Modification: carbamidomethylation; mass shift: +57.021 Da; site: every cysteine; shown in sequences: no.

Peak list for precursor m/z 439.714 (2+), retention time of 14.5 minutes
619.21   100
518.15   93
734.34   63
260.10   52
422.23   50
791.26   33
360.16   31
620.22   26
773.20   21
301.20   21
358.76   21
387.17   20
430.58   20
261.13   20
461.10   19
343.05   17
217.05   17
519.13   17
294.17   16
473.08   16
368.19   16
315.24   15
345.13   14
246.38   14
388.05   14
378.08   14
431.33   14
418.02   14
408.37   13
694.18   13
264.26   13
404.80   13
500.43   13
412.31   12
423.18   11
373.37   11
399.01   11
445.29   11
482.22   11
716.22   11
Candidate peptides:
1. SGDTGTNVK - confident
Modifications: none
Formula: C34H59N11O16
Calculated mass: 877.4141 Da
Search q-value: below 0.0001
Taxon: Bacillus subtilis
Precursor neutral mass: 877.413 Da
Fragment annotation: 260.10 (b3), 343.05 (b4-H2O or y3-NH3), 360.16 (y3), 418.02 (b5), 430.58 (precursor-H2O²⁺), 461.10 (y4), 518.15 (y5), 619.21 (y6), 620.22 (y6 M+1), 734.34 (y7), 791.26 (y8)

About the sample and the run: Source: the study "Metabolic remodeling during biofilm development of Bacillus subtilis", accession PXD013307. The biological source of the sample is Bacillus subtilis subsp. subtilis NCIB 3610 = ATCC 6051 = DSM 10. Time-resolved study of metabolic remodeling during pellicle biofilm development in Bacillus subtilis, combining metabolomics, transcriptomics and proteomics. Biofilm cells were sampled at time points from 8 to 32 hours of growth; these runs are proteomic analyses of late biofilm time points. Conditions of this sample: strain: NCIB 3610; material: pellicle biofilm cells; time: 28 h. Proteins were digested with trypsin. Fragmentation was carried out by HCD. Low-resolution MS/MS; allow 0.5 m/z on fragment masses.